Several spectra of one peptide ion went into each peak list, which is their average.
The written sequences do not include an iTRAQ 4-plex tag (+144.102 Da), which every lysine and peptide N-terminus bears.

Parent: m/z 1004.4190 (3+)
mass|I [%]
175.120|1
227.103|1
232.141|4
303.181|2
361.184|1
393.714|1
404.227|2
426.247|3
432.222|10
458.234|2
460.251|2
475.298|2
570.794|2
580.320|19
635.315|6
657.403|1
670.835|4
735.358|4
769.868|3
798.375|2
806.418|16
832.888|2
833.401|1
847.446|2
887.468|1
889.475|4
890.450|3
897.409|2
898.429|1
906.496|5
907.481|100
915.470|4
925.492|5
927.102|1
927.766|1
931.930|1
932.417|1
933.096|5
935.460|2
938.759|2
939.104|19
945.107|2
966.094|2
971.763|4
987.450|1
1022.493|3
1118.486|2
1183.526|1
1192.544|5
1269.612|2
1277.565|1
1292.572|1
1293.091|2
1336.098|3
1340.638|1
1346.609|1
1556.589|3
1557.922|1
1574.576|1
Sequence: SAEPTREPGAEAES[+79.9663]GS[+79.9663]ESEPEPGPGPR
P(correct): 80%
Other candidates: SAEPTREPGAEAES[+79.9663]GSES[+79.9663]EPEPGPGPR (prob. 15%)
The site of the modification is ambiguous.
Identified fragments (best match):
580.320: y6
806.418: y8
432.222: b3
635.315: b11 2+
670.835: b12 2+
971.763: prec-H3PO4 3+
232.141: b1
735.358: b13 2+
915.470: b7
769.868: b14-H3PO4 2+
1022.493: y10
426.247: y4
935.460: y9
1269.612: b11
570.794: b10 2+
303.181: b2
798.375: b15-H3PO4 2+
404.227: a3
458.234: b7 2+
887.468: a7
898.429: b7-NH3
175.120: y1
1277.565: y13-H3PO4
1340.638: b12
393.714: b6 2+

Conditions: The sample derives from Mus musculus. Fragmentation method: HCD.